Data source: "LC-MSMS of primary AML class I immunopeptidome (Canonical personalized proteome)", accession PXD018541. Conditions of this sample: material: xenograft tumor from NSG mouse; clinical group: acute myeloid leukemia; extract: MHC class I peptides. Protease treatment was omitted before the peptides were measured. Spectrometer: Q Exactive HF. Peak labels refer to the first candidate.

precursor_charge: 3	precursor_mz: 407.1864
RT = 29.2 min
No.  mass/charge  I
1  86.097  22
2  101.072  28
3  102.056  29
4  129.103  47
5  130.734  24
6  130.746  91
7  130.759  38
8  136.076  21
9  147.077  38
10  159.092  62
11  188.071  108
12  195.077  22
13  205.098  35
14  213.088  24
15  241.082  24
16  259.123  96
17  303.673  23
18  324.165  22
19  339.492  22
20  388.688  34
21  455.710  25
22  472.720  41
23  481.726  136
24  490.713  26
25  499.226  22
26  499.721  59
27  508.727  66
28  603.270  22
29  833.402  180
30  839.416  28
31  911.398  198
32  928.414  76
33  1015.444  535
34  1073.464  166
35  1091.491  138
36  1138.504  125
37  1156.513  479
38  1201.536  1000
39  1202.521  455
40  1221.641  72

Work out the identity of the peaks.
101.072,a1
102.056,immonium E
159.092,immonium W
205.098,y1
241.082,b2-NH3
455.710,b7-H2O++
472.720,y7-H2O++
481.726,y7++
499.226,b8-H2O++
499.721,b8-NH3++
833.402,y6
911.398,b7-NH3
928.414,b7
1015.444,b8
1073.464,y8-H2O
1091.491,y8

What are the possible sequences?
QEENRRDSW (high)

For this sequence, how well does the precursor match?
Calc. m/z 407.1865, error -0.3 ppm.

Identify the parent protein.
Integrin alpha-4 (ITGA4, P13612), residues 1014 to 1022.

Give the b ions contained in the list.
b7 and b8.